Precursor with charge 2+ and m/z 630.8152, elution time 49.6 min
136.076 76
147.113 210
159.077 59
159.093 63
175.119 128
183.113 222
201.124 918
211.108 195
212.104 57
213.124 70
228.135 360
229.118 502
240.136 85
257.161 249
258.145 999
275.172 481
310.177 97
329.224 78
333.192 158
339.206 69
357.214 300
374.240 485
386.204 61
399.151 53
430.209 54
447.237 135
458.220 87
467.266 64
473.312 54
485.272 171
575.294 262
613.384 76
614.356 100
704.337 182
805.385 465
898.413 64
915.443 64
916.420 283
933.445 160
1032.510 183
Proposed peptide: EVVQTEGANWK
Reliability: confident
PTMs: none | Theoretical neutral mass: 1259.6146 Da | Error: +1.0 ppm | Bonds covered: 8 of 10 | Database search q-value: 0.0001 | Neutral mass: 1259.616 Da | Residues whose order the peaks leave open: E1-V2, G7-A8
Fragment ions:
m/z 147.11: y1
m/z 333.19: y2
m/z 447.24: y3
m/z 575.29: y5
m/z 704.34: y6
m/z 805.39: y7
m/z 933.45: y8
m/z 1032.51: y9
m/z 229.12: b2
m/z 430.21: y3-NH3
m/z 916.42: y8-NH3
m/z 458.22: y8-H2O++
m/z 211.11: b2-H2O
m/z 310.18: b3-H2O
m/z 201.12: a2
m/z 228.14: int VQ
m/z 159.09: immonium W

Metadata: Organism: Bombyx mori. The sample: material: whole animal; time: egg, freshly laid (white); stage: egg. The proteins underwent trypsin digestion. Acquired on Orbitrap Exploris 480 with HCD.